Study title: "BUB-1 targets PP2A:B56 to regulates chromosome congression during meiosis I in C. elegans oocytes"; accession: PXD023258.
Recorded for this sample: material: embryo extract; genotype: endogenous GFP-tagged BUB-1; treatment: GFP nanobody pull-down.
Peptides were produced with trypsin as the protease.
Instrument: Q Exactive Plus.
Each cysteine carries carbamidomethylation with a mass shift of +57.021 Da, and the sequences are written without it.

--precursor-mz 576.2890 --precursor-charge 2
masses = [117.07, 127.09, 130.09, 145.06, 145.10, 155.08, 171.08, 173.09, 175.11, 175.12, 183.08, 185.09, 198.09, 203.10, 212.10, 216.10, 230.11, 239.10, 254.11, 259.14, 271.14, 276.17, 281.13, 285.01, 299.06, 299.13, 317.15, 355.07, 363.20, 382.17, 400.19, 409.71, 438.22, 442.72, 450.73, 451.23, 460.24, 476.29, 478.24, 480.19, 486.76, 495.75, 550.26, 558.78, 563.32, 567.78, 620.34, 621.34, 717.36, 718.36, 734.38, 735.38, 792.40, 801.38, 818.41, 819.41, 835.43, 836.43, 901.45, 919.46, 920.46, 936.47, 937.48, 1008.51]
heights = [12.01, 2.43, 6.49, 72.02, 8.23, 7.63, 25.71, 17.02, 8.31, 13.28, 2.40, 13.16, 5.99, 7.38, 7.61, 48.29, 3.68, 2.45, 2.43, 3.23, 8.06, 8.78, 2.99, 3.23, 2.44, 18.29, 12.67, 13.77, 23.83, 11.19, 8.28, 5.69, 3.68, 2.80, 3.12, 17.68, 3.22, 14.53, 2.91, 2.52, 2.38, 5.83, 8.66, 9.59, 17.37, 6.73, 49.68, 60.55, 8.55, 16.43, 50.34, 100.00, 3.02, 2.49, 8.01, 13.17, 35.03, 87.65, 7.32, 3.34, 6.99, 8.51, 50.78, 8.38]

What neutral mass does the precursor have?
The calculation (m/z − 1.00728) × 2 returns 1150.563 Da.

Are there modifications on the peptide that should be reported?
None to report.

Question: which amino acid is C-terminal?
Arginine [R].

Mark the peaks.
* 175.12 = y1
* 276.17 = y2
* 363.20 = y3
* 476.29 = y4
* 563.32 = y5
* 620.34 = y6
* 734.38 = y7
* 835.43 = y8
* 936.47 = y9
* 145.06 = b2
* 216.10 = b3
* 317.15 = b4
* 259.14 = y2-17
* 717.36 = y7-17
* 818.41 = y8-17
* 919.46 = y9-17
* 198.09 = b3-18
* 299.13 = b4-18
* 400.19 = b5-18
* 117.07 = a2
* 145.10 = AT-28 internal
* 155.08 = AT-18 internal
* 173.09 = AT internal
* 175.11 = TT-28 internal
* 185.09 = TT-18 internal
* 203.10 = TT internal
* 212.10 = GAT-18 internal
* 230.11 = GAT internal

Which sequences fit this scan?
SGATTNGSLSTR (prob. 99%)

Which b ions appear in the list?
b2, b3 and b4.

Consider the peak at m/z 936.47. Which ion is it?
The peak at m/z 936.47 comes from y9, that is, the last 9 residues (TTNGSLSTR), charge 1+.